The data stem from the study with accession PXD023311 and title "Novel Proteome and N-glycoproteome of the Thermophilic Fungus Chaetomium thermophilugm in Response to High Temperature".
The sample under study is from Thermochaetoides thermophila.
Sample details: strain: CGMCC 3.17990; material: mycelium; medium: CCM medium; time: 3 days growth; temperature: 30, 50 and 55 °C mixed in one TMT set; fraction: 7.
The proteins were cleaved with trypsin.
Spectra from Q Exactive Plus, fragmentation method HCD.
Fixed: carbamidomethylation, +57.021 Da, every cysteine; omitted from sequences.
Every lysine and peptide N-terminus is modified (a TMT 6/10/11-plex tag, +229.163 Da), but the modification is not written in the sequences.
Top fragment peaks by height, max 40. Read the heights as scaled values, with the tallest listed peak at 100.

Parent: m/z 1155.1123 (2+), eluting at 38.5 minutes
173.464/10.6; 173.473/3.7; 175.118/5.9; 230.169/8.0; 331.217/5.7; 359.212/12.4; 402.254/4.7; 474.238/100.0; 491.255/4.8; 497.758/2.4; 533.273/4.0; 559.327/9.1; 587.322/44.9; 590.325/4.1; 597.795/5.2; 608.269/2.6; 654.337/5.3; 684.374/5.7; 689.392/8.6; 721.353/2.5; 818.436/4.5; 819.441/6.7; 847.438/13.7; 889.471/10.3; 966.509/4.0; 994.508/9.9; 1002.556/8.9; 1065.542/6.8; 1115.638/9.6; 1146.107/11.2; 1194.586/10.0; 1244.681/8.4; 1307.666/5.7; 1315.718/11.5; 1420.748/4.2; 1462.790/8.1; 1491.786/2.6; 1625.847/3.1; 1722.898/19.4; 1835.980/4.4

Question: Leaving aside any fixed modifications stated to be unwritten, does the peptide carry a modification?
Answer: No, none to report.

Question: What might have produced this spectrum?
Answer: EDLPYFAELLAEVVSQTR
Match probability: 0.99
Not ruled out: none close

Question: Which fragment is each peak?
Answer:
y1+: 175.118
intact tag: 230.169
a1+: 331.217
b1+: 359.212
b2+: 474.238
y4+: 491.255
a3+: 559.327
b3+: 587.322
y5+: 590.325
internal PYFAE: 608.269
b4+: 684.374
y6+: 689.392
internal PYFAEL: 721.353
y7+: 818.436
a5+: 819.441
b5+: 847.438
y8+: 889.471
a6+: 966.509
b6+: 994.508
y9+: 1002.556
b7+: 1065.542
y10+: 1115.638
parent-H2O++: 1146.107
b8+: 1194.586
y11+: 1244.681
b9+: 1307.666
y12+: 1315.718
b10+: 1420.748
y13+: 1462.790
b11+: 1491.786
y14+: 1625.847
y15+: 1722.898
y16+: 1835.980